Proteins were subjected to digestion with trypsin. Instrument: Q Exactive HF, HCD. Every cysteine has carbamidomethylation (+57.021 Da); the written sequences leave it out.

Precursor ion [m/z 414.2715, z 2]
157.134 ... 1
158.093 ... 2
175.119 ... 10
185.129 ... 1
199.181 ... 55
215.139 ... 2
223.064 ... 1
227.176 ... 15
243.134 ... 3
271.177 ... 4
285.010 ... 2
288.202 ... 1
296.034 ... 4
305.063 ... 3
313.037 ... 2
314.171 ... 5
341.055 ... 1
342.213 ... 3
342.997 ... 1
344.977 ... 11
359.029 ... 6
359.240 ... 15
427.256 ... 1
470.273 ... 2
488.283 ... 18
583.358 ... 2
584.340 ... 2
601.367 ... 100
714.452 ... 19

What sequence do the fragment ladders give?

From precursor m/z 414.2715 and charge 2+, the neutral mass comes to 826.528 Da.

For the y series, read from the C-terminus and start from water plus a proton (19.018):
y1 175.119: +156.101 = R
y2 288.202: +113.083 = L/I
y3 359.240: +71.038 = A
y4 488.283: +129.043 = E
y5 601.367: +113.084 = L/I
y6 714.452: +113.085 = L/I
MH+ - last y ion: 113.08 = L/I

The assignment is IILEALR, and calculation gives its mass as 826.528 Da. The steps do not tell L from I, so the letters chosen there are not shown by the ladders.

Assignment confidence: very high
Peak identities: 175.119 [y1] | 288.202 [y2] | 359.240 [y3] | 488.283 [y4] | 601.367 [y5] | 714.452 [y6] | 227.176 [b2] | 158.093 [y1-NH3] | 271.177 [y2-NH3] | 342.213 [y3-NH3] | 470.273 [y4-H2O] | 583.358 [y5-H2O] | 584.340 [y5-NH3] | 199.181 [a2] | 157.134 [internal AL-CO] | 185.129 [internal AL] | 215.139 [internal LE-CO] | 243.134 [internal LE] | 314.171 [internal LEA] | 427.256 [internal ILEA]